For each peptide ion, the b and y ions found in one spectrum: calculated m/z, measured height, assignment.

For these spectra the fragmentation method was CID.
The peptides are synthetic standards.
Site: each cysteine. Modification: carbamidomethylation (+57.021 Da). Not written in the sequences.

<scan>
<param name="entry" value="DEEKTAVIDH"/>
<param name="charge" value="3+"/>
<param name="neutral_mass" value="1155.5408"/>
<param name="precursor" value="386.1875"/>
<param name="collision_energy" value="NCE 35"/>
<mz_array>156.077 192.598 242.132 245.077 271.104 277.650 302.135 328.174 337.653 374.119 392.222 443.729 456.743 483.256 501.243 502.214 521.264 554.293 603.262 655.341 674.299 773.368</mz_array>
<intensity_array>21 8 22 25 13 5 4 28 15 39 2 3 100 33 6 6 9 6 5 2 25 3</intensity_array>
<assignment>"y1" "y3^2+" "y4^2+" "b2" "y2" "y5^2+" "b5^2+" "y6^2+" "b6^2+" "b3" "y7^2+" "b8^2+" "y8^2+" "y4" "b9^2+" "b4" "y9^2+" "y5" "b5" "y6" "b6" "b7"</assignment>
</scan>

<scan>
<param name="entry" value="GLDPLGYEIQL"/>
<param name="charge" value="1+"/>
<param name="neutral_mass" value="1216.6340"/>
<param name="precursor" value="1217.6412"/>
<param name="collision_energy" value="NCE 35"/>
<mz_array>553.298 665.350 716.361 722.372 845.404 932.509 958.488 1047.536 1086.547</mz_array>
<intensity_array>1 2 18 3 38 33 100 10 70</intensity_array>
<assignment>"b6" "y5" "b7" "y6" "b8" "y8" "b9" "y9" "b10"</assignment>
</scan>

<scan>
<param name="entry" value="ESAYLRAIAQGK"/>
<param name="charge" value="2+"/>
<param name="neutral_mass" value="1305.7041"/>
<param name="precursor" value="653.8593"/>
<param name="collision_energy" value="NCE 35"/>
<mz_array>204.134 288.119 332.193 372.230 396.206 403.230 428.772 451.182 452.748 488.267 510.303 516.314 545.822 552.296 564.266 580.807 587.351 589.338 720.367 743.452 791.405 856.536 904.489 975.526 1019.600 1090.637 1103.584 1160.606</mz_array>
<intensity_array>15 4 13 3 3 54 6 3 3 7 23 13 41 7 11 23 21 100 14 20 13 24 87 65 11 7 68 27</intensity_array>
<assignment>"y2" "b3" "y3" "y7^2+" "b7^2+" "y4" "y8^2+" "b4" "b8^2+" "b9^2+" "y9^2+" "y5" "y10^2+" "b10^2+" "b5" "b11^2+" "y6" "y11^2+" "b6" "y7" "b7" "y8" "b8" "b9" "y9" "y10" "b10" "b11"</assignment>
</scan>

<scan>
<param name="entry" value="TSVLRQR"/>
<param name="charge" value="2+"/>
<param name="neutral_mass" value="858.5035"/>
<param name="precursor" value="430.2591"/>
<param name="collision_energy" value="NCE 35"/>
<mz_array>175.119 189.087 286.685 288.155 303.178 336.219 343.203 379.735 401.239 459.279 557.341 572.363 671.431 685.399 758.463</mz_array>
<intensity_array>87 47 28 23 74 77 11 70 77 17 64 38 11 100 2</intensity_array>
<assignment>"y1" "b2" "y4^2+" "b3" "y2" "y5^2+" "b6^2+" "y6^2+" "b4" "y3" "b5" "y4" "y5" "b6" "y6"</assignment>
</scan>

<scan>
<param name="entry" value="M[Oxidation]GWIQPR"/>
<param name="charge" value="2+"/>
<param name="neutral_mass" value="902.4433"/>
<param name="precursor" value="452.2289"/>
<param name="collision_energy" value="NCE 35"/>
<mz_array>175.119 205.064 272.172 350.200 391.143 400.230 504.228 513.314 632.286 699.394 756.415</mz_array>
<intensity_array>2 7 56 4 74 47 18 100 20 19 7</intensity_array>
<assignment>"y1" "b2" "y2" "y5^2+" "b3" "y3" "b4" "y4" "b5" "y5" "y6"</assignment>
</scan>

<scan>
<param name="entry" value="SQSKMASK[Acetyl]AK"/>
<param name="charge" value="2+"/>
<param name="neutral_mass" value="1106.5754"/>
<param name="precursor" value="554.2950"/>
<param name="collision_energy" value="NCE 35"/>
<mz_array>216.098 218.150 303.130 317.155 388.255 403.234 431.225 445.724 446.750 475.287 481.242 510.779 546.325 562.265 633.302 677.365 720.334 805.460 890.440 892.492 961.477</mz_array>
<intensity_array>30 5 8 4 5 5 4 2 38 16 2 3 100 8 5 68 2 22 6 54 20</intensity_array>
<assignment>"b2" "y2" "b3" "b6^2+" "y3" "y7^2+" "b4" "b8^2+" "y8^2+" "y4" "b9^2+" "y9^2+" "y5" "b5" "b6" "y6" "b7" "y7" "b8" "y8" "b9"</assignment>
</scan>

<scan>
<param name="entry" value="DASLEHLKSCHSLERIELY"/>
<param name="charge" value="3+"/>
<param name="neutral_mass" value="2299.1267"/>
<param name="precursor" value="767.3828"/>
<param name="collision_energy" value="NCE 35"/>
<mz_array>274.103 295.165 383.690 387.187 424.208 468.263 491.254 511.779 516.230 537.292 571.269 580.309 639.798 653.289 660.324 683.314 693.393 703.840 739.856 804.378 822.436 824.430 882.428 892.959 894.468 935.520 938.970 957.481 981.500 1003.492 1014.023 1022.552 1057.539 1060.034 1093.057 1141.531 1159.611 1319.641 1406.673 1534.768</mz_array>
<intensity_array>5 7 1 2 3 1 2 1 5 2 17 20 29 25 12 18 21 26 15 12 21 45 14 100 46 35 9 64 3 79 27 59 35 68 3 6 8 3 5 2</intensity_array>
<assignment>"b3" "y2" "b7^2+" "b4" "y3" "y7^2+" "b9^2+" "y8^2+" "b5" "y4" "b10^2+" "y9^2+" "b11^2+" "b6" "y10^2+" "b12^2+" "y5" "y11^2+" "b13^2+" "b14^2+" "y6" "y13^2+" "b15^2+" "y14^2+" "b8" "y7" "b16^2+" "y15^2+" "b9" "b17^2+" "y16^2+" "y8" "y17^2+" "b18^2+" "y18^2+" "b10" "y9" "y10" "y11" "y12"</assignment>
</scan>

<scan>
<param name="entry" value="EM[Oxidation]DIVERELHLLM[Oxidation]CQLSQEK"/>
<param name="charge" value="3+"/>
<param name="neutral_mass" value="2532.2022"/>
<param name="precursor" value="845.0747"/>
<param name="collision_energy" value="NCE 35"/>
<mz_array>276.155 491.246 505.196 520.231 566.271 576.773 604.330 633.315 634.801 691.343 701.844 732.389 733.307 747.885 758.387 821.402 822.908 889.408 892.419 900.958 901.418 965.480 1015.014 1018.451 1021.989 1039.455 1065.505 1071.556 1129.069 1129.534 1131.535 1152.539 1194.056 1202.587 1265.623 1268.594 1381.678 1515.766</mz_array>
<intensity_array>5 35 5 5 10 5 30 20 45 65 35 65 20 40 100 55 65 15 60 15 35 45 25 45 25 65 40 35 15 45 25 65 45 10 35 15 5 5</intensity_array>
<assignment>"y2" "y4" "b4" "y8^2+" "b9^2+" "y9^2+" "y5" "y10^2+" "b10^2+" "b11^2+" "y11^2+" "y6" "b6" "b12^2+" "y12^2+" "b13^2+" "y13^2+" "b7" "y7" "y14^2+" "b14^2+" "y15^2+" "y16^2+" "b8" "b16^2+" "y8" "b17^2+" "y17^2+" "y18^2+" "b18^2+" "b9" "y9" "b19^2+" "y19^2+" "y10" "b10" "b11" "y12"</assignment>
</scan>

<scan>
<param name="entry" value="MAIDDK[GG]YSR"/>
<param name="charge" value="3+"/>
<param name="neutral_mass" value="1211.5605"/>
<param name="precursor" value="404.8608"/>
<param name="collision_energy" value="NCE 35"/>
<mz_array>175.119 203.085 213.111 262.151 316.169 334.180 391.693 394.684 425.214 431.196 449.207 476.216 505.749 541.267 546.223 667.352 782.379 897.406</mz_array>
<intensity_array>21 22 1 15 5 32 25 8 31 24 27 2 98 100 7 1 2 4</intensity_array>
<assignment>"y1" "b2" "y3^2+" "y2" "b3" "y4^2+" "y5^2+" "b6^2+" "y3" "b4" "y6^2+" "b7^2+" "y7^2+" "y8^2+" "b5" "y4" "y5" "y6"</assignment>
</scan>

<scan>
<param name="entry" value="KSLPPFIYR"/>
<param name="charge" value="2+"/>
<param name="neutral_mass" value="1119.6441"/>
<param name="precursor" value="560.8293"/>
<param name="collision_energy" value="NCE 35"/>
<mz_array>216.134 299.671 329.218 338.182 348.197 396.724 451.266 453.266 695.388 783.476 792.440 905.524 946.540 992.556</mz_array>
<intensity_array>3 2 10 2 2 29 1 4 14 2 100 20 2 51</intensity_array>
<assignment>"b2" "y4^2+" "b3" "y2" "y5^2+" "y6^2+" "y3" "y7^2+" "y5" "b7" "y6" "y7" "b8" "y8"</assignment>
</scan>

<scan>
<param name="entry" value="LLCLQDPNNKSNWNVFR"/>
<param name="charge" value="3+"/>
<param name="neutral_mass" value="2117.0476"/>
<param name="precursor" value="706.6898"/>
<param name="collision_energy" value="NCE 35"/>
<mz_array>227.175 268.153 322.187 361.193 387.206 418.214 421.256 461.730 500.290 535.299 582.799 598.808 628.349 639.821 642.324 688.347 699.346 721.378 743.376 745.860 792.385 809.890 835.421 840.428 849.407 866.432 898.941 922.453 946.447 954.471 972.475 1002.989 1050.548 1283.641 1375.687 1490.714</mz_array>
<intensity_array>8 17 11 2 21 2 6 3 10 20 7 15 23 10 18 81 16 21 29 42 11 22 18 5 7 71 5 23 100 7 6 9 1 2 3 1</intensity_array>
<assignment>"b2" "y4^2+" "y2" "y5^2+" "b3" "y6^2+" "y3" "y7^2+" "b4" "y4" "y9^2+" "b10^2+" "b5" "y10^2+" "b11^2+" "y11^2+" "b12^2+" "y5" "b6" "y12^2+" "b13^2+" "y13^2+" "y6" "b7" "b14^2+" "y14^2+" "b15^2+" "y7" "y15^2+" "b8" "b16^2+" "y16^2+" "y8" "b11" "y11" "y12"</assignment>
</scan>

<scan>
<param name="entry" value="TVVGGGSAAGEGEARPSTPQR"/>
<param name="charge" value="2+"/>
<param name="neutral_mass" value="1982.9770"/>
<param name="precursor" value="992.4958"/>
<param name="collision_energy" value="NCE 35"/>
<mz_array>400.230 501.278 549.786 558.288 588.310 614.307 642.818 650.318 678.337 685.363 698.844 700.362 713.855 757.384 785.882 792.884 814.393 841.464 842.904 886.427 892.438 905.440 912.501 943.448 1072.491 1098.565 1284.629 1299.629 1483.714 1584.761 1809.873</mz_array>
<intensity_array>15 6 19 2 2 2 4 2 6 100 4 2 6 13 6 4 4 2 19 9 17 4 57 11 9 32 2 45 4 9 13</intensity_array>
<assignment>"y3" "y4" "y10^2+" "b7" "y5" "y11^2+" "y12^2+" "b15^2+" "y13^2+" "y6" "b16^2+" "b9" "y14^2+" "b10" "y16^2+" "b18^2+" "y17^2+" "y7" "y18^2+" "b11" "y19^2+" "b20^2+" "y8" "b12" "b13" "y10" "y12" "b15" "b17" "b18" "b20"</assignment>
</scan>